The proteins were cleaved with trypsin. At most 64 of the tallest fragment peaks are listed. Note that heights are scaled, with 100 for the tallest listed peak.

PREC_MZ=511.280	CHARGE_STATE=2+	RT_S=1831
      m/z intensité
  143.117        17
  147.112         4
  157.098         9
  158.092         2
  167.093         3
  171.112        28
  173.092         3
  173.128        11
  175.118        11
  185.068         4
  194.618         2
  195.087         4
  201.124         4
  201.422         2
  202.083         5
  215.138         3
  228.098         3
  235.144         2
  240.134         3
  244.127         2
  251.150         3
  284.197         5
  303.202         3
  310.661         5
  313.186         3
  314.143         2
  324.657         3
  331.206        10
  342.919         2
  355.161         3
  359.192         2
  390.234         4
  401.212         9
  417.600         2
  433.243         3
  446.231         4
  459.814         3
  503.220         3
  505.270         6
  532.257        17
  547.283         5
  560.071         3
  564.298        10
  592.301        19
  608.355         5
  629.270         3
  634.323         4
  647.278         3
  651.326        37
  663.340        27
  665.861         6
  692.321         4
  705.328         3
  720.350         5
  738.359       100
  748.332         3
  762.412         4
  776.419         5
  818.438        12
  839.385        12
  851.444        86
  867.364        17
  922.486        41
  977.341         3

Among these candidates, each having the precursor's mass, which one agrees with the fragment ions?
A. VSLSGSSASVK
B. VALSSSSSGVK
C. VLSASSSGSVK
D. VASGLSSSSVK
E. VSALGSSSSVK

Choose B, VALSSSSSGVK.

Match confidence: 0.99
Fragment assignments: 143.117 -> a2, 147.112 -> y1, 157.098 -> int(GV), 171.112 -> b2, 173.128 -> int(LS-28), 201.124 -> int(LS), 244.127 -> int(SGV), 284.197 -> b3, 303.202 -> y3, 359.192 -> int(ALSS), 390.234 -> y4, 564.298 -> y6, 651.326 -> y7, 720.350 -> y8-18, 738.359 -> y8, 851.444 -> y9, 922.486 -> y10
Another precursor seems to contribute: EKDVGHGYDMPER, 3+, precursor 511.56. Ions: 175.118 -> y1, 401.212 -> y3, 532.257 -> y4, 647.278 -> y5, 867.364 -> y7